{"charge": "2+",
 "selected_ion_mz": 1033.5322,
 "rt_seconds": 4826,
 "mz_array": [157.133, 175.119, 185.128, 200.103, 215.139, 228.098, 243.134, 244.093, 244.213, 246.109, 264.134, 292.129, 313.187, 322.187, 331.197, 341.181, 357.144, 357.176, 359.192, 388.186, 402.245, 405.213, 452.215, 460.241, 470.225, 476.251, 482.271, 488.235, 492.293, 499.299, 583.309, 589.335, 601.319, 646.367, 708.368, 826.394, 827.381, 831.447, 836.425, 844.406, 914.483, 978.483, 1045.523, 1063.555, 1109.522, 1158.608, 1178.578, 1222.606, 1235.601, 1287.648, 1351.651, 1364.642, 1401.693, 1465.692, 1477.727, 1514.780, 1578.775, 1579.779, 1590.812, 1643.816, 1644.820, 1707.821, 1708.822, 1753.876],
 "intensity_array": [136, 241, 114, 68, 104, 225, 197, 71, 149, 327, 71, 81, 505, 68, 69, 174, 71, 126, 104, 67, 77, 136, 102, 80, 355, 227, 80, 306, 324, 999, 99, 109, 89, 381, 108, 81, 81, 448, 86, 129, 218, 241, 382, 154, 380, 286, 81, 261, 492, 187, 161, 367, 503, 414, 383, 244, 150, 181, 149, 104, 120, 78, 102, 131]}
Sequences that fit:
1. AIQYLLEGDNLQTDGLFR, very high, 99%
Elemental formula: C92H144N24O30
Theoretical neutral mass: 2065.0480 Da
Mass error: +0.9 ppm
Explained intensity: 29%
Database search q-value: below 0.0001
From protein: RhoGAP domain containing protein (EHI_159300, C4LX23)
Location: 133-150
Taxon: Entamoeba histolytica
Neutral mass: 2065.050 Da
Stretches of unproven order: A1-I2, N10-L11, T13-D14, G15-L16
Labelled peaks:
a2: 157.133
y1: 175.119
b2: 185.128
b3: 313.187
y2: 322.187
int IQY: 405.213
b4: 476.251
y4: 492.293
b5: 589.335
y6: 708.368
y7: 836.425
y9: 1063.555
y10: 1178.578
y11: 1235.601
y12: 1364.642
y13: 1477.727
y14: 1590.812
y15: 1753.876
Probably co-isolated: SGTLEINELMM[Oxidation]GQFPGGIR, 2+, precursor 1033.50. Ions: b3 246.109, b4 359.192, y4 402.245, b5 488.235, y5 499.299, b6 601.319, y6 646.367, y8 831.447, b8 844.406, y9 978.483, y10 1109.522, y11 1222.606, y12 1351.651, y13 1465.692, y14 1578.775, y15 1707.821

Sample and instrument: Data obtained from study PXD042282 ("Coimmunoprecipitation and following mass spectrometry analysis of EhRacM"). The sample comes from Entamoeba histolytica HM-1:IMSS. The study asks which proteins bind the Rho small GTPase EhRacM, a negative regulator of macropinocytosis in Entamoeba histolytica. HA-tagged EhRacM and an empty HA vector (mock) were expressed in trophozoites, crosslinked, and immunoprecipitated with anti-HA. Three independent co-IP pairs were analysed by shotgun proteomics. The sample: strain: HM-1:IMSS; material: trophozoites; genotype: empty vector (pEhEx-HA mock); treatment: DSP crosslinking; medium: BIS medium; extract: anti-HA co-immunoprecipitation eluate. Protease for the digest: trypsin. Spectra were acquired on Orbitrap Fusion Lumos.